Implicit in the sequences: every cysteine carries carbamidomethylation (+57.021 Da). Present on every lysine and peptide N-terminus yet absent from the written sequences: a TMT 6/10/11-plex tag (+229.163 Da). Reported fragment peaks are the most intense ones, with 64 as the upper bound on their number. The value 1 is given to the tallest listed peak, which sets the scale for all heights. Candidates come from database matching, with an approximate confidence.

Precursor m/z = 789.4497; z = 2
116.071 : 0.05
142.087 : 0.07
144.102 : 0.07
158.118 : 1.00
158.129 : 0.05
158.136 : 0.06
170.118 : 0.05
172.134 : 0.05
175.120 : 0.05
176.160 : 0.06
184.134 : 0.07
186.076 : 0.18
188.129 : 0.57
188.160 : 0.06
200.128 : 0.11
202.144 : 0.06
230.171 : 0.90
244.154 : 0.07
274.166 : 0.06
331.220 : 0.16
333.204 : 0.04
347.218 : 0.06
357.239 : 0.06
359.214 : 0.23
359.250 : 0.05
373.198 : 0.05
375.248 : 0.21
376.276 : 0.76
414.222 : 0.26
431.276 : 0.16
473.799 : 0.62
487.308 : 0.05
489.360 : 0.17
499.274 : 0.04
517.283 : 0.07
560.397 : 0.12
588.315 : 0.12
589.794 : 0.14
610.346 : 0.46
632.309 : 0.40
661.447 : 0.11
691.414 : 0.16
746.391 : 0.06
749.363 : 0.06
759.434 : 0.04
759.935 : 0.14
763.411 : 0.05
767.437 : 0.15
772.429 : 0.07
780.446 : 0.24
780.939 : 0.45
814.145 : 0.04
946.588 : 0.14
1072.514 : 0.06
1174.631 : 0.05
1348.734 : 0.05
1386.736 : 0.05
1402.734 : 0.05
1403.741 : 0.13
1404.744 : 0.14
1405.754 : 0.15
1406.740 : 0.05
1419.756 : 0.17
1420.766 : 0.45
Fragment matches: 376.276 = y1 +K, 489.360 = y2 +I, 560.397 = y3 +A, 661.447 = y4 +T, 946.588 = y6 +RE, 473.799 = y6++, 610.346 = y9++ +ASD, 359.214 = b1 +E, 517.283 = b3 +AS, 632.309 = b4 +D, 359.250 = y1-NH3, 499.274 = b3-H2O, 1072.514 = b8-NH3, 331.220 = a1, 780.446 = precursor-H2O++, 780.939 = precursor-NH3++, 230.171 = tag ion
Best candidate: EASDRETAIK - very strong, 99%
Modifications: only the fixed ones | Molecular formula: C61[13C]8H118N16[15N]2O23 | Calculated monoisotopic mass: 1576.8826 Da | Mass error: +1.4 ppm | Share of listed intensity explained: 46% | Cleavages seen: 7 of 9 | Order taken from the database: A2-S3, R5-E6

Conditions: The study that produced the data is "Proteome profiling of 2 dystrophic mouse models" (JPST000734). Biological source: Mus musculus. Sample conditions: strain: C57BL/6 background; material: tibialis anterior muscle; health: mixed: healthy and Duchenne muscular dystrophy models; time: 16 weeks of age; multiplexed genotypes: wild type, mdx, mdx52 (3 mice each); fraction: IEF fraction 56. Protease used: trypsin. Instrument: Q Exactive, HCD.